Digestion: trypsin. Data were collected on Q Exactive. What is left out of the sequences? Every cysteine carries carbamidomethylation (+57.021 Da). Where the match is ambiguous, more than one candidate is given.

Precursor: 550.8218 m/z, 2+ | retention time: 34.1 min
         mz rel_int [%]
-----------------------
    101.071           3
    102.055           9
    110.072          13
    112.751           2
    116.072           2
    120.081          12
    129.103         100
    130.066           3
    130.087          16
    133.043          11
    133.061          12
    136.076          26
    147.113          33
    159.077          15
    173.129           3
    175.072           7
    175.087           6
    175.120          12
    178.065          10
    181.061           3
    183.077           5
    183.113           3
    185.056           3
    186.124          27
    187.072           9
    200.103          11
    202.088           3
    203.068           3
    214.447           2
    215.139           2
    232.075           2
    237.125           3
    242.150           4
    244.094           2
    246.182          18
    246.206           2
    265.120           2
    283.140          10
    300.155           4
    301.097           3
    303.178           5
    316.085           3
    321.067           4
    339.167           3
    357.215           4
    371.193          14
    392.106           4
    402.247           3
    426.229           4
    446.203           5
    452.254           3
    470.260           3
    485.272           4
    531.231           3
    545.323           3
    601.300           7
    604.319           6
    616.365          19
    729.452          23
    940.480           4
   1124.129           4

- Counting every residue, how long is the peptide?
  Length: 11 residues.

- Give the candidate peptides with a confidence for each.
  {"DAGKIAGLEVK": "99%"}

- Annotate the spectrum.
  129.10 y(1)-H2O | 147.11 y(1) | 729.45 y(7) | 616.37 y(6) | 246.18 y(2) | 130.09 y(1)-NH3 | 159.08 a(2) | 371.19 internal AGLE | 187.07 b(2) | 102.06 imm(E) | 485.27 b(5) | 357.22 y(3)-H2O | 300.16 internal GLE | 242.15 internal IAG | 244.09 b(3)

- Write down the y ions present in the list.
  y1, y2, y6 and y7.

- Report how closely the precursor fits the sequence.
  The error is +4.8 ppm, given a calculated m/z of 550.8191.

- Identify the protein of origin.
  Chaperone protein DnaK (dnaK, A0A0B7GVT9, Treponema phagedenis), residues 153 to 163.

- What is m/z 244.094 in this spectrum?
  m/z 244.094 = b(3); the first 3 residues (DAG), charge 1+.